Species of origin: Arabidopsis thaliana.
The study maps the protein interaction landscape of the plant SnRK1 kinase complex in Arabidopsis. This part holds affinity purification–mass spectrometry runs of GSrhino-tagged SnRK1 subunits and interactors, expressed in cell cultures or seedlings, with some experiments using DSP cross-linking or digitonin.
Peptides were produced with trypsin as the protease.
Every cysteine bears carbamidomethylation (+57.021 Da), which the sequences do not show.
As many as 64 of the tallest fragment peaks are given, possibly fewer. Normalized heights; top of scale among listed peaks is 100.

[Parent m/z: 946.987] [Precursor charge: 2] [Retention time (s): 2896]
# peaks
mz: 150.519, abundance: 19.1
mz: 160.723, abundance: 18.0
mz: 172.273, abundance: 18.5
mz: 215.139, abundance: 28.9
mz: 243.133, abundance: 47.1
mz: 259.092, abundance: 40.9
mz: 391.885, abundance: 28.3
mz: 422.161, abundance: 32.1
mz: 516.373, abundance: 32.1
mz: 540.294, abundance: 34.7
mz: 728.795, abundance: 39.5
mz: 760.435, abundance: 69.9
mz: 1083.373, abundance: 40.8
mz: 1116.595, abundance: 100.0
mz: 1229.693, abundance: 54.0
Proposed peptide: LEEEYIENICVQILK
Reliability: 90%
Monoisotopic mass: 1891.9601 Da | Backbone bonds with an ion: 4 of 14 | Measured neutral mass: 1891.959 Da | Order not fixed by the main ion series: L1-E2, E3-Y5, E7-I9, C10-K15
Interpreted peaks: {"1116.595": "y9", "760.435": "y6", "1229.693": "y10", "243.133": "b2", "259.092": "internal-EE", "215.139": "a2"}